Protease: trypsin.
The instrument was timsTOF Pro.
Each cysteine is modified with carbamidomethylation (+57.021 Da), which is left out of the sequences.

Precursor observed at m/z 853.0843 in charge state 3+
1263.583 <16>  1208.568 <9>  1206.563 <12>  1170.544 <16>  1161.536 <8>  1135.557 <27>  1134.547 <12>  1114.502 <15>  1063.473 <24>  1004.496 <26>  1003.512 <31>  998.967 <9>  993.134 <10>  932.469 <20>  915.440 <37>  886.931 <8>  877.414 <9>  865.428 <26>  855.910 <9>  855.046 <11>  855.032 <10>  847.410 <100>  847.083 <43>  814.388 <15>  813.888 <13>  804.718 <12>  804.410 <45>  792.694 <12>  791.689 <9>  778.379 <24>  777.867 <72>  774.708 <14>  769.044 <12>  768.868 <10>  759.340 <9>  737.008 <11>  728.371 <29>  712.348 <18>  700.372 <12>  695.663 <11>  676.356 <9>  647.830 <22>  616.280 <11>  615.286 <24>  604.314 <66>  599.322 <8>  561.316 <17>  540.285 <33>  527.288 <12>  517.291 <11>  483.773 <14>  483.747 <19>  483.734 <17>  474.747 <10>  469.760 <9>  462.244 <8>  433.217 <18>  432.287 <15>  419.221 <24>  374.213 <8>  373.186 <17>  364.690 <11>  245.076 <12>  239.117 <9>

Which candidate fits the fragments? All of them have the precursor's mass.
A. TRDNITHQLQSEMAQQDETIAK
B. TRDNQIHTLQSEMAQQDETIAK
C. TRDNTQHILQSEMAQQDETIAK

It is B, TRDNQIHTLQSEMAQQDETIAK.

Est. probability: 99%
Explained peaks: internal DE 245.08; b6^2 364.69; b3 373.19; y4 432.29; b7^2 433.22; b8^2 483.75; b9^2 540.29; y5 561.32; b10^2 604.31; b5 615.29; b11^2 647.83; y6 676.36; a6 700.37; b12^2 712.35; b6 728.37; b13-18^2 768.87; b13^2 777.87; y7 804.41; precursor-18^3 847.08; precursor-17^3 847.41; b7 865.43; b15^2 877.41; y16^2 915.44; y8 932.47; b17^2 998.97; y9 1003.51; b18^2 1063.47; y10 1134.55; b20-18^2 1161.54; b20^2 1170.54; y11 1263.58